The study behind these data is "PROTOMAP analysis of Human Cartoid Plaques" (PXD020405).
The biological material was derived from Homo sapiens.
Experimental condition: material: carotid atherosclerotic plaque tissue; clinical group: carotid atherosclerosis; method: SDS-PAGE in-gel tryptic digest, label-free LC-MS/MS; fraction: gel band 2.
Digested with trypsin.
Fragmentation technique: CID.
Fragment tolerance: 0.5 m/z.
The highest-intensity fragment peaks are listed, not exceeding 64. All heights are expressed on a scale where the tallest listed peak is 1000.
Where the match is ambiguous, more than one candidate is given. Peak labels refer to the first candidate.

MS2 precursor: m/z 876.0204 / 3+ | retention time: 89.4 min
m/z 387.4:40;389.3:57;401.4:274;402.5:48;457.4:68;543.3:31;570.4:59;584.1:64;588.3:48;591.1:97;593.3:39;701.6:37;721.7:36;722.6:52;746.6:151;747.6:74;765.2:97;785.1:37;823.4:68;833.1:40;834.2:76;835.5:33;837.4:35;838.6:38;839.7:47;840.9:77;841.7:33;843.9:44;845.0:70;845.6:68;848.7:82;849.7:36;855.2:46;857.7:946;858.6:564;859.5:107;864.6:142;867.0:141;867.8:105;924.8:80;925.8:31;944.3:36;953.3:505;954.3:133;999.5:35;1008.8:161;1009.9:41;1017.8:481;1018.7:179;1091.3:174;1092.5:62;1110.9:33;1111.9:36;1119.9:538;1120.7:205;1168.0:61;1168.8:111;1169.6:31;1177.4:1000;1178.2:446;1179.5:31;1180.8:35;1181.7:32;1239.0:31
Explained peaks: y10²⁺ 591.1; y13²⁺ +SC(+57.02)T 765.2; y14²⁺ +F 838.6; y15²⁺ +G 867.0; y16²⁺ +D 924.8; y17²⁺ +G 953.3; y18²⁺ +E 1017.8; y19²⁺ +F 1091.3; y20²⁺ +G 1119.9; y20³⁺ 746.6; y21²⁺ +D 1177.4; b3 +C(+57.02)LD 389.3; b21²⁺ 1168.8
Peptide call: C(+57.02)LDGFEGDGFSC(+57.02)TPSNPC(+71.04)SHPDR
Posterior probability: 0.65
Neutral mass: 2625.039 Da